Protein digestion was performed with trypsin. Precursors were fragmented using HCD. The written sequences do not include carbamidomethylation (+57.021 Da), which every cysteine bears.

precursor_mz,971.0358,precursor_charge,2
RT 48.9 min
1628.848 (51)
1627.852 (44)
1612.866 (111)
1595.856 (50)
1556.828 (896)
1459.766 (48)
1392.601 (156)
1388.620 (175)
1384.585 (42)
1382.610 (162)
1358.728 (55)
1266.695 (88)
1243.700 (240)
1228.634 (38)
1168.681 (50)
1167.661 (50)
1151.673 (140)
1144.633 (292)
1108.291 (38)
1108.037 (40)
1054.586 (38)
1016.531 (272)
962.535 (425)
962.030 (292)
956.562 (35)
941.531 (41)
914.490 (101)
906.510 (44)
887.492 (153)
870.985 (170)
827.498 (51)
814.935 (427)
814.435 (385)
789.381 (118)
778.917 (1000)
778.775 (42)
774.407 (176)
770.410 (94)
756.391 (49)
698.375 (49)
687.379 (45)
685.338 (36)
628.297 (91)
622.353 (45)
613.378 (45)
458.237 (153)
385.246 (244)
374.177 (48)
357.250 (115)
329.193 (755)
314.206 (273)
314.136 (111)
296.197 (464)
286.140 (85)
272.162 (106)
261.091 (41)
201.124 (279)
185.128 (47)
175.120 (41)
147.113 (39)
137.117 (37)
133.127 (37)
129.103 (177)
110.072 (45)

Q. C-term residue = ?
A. The residue is arginine (R).

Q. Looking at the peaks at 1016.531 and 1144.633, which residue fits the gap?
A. The spacing of 128.102 matches lysine (K), whose residue mass is 128.095.

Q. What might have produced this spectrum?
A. ISLAPTDVKELSTKEPGR - firm, 99%

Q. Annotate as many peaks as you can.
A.
ion	m/z
y14^2+	778.917
y14	1556.828
y3	329.193
b3-18	296.197
y15^2+ 13C	814.935
parent-17^2+	962.535
y15^2+	814.435
parent-18^2+	962.030
y10	1144.633
b2	201.124
b3	314.206
y9	1016.531
b4	385.246
y11	1243.700
y7	774.407
y16^2+	870.985
y4	458.237
y8	887.492
a4	357.250
b15	1612.866
int. PTD	314.136
int. SLA	272.162
y17^2+	914.490
y14-17^2+	770.410
y12	1358.728
y15 13C	1628.848
b11	1167.661
b15-17	1595.856
y7-18	756.391
b7	698.375
y13	1459.766
int. LA	185.128
y6	687.379
y11^2+	622.353
y15	1627.852
y1	175.120
b10	1054.586

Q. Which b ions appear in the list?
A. b2, b3, b4, b7, b10, b11 and b15.

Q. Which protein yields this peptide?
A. Ataxin-2-like protein (ATXN2L, Q8WWM7), residues 499 to 516.

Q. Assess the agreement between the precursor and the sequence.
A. The error is -0.4 ppm, given a calculated m/z of 971.0362.